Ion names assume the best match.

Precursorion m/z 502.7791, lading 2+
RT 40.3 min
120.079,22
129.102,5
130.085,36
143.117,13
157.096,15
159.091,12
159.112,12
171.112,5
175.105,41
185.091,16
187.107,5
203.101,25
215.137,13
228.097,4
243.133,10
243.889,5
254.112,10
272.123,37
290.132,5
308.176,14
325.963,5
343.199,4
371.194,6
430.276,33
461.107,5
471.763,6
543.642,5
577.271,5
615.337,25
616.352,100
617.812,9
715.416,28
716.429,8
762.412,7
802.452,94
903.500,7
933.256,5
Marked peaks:
430.28 → y4+
616.35 → y5+ +W
715.42 → y6+ +V
802.45 → y7+ +S
903.50 → y8+ +T
203.10 → b2+ +TT
290.13 → b3+ +S
185.09 → b2-H2O+
272.12 → b3-H2O+
371.19 → b4-H2O+
175.11 → a2+
159.11 → int(SV-CO)
187.11 → int(SV)
159.09 → W immonium
Putative peptide: TTSVWALAR
Certainty: very strong, 99%
Modified residues: none
Formula: C45H73N13O13
Error: -1.4 ppm
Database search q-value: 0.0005
Source protein: Replication factor C subunit 2 (rfc-2, O44175)
Residues: 57-65
Organism: Caenorhabditis elegans
Stretches of unproven order: A6-R9

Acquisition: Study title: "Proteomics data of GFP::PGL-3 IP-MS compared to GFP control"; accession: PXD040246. The sample comes from Caenorhabditis elegans. Conditions of this sample: material: embryos; treatment: heat stress (26 °C); extract: GFP-Trap immunoprecipitation. Digestion was done with trypsin. Instrument = Orbitrap Exploris 480; fragmentation = HCD.